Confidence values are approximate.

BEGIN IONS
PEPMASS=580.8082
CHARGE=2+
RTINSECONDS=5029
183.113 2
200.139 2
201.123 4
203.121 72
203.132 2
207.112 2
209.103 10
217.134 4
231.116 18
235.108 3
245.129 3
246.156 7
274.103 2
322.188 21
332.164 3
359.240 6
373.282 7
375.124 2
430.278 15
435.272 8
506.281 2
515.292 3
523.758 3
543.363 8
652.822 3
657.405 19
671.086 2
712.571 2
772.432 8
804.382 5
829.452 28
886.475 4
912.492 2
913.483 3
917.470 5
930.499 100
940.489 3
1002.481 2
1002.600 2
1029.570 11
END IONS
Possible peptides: {"MVTGDNLAIAR": "99%"}
Modified residues: none
Chemical formula: C48H85N15O16S
Calculated monoisotopic mass: 1159.6019 Da
Mass error: -0.1 ppm
Taxon: Chlorobaculum tepidum
Explained peaks:
internal-VT-18	183.113
internal-VT	201.123
a2	203.121
b2	231.116
y2	246.156
internal-TGD	274.103
b3	332.164
y3	359.240
y4	430.278
y10-18(2+)	506.281
y10(2+)	515.292
y5	543.363
y6	657.405
y7	772.432
y8	829.452
y9-18	912.492
y9-17	913.483
y9	930.499
y10	1029.570

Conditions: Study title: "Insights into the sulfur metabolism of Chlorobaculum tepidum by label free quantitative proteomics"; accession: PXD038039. The analysed material came from Chlorobaculum tepidum TLS. Lysis in S-TRAP buffer, TCEP/IAA, S-TRAP digestion, C18 desalting; nanoLC (C18, 45 min gradient for globules, 180 min for cells) on Orbitrap Fusion Lumos, DDA, HCD. Sample conditions: material: whole cell lysate; time: 40 hours post incubation. Protein digestion was performed with trypsin. The fragments were produced by HCD.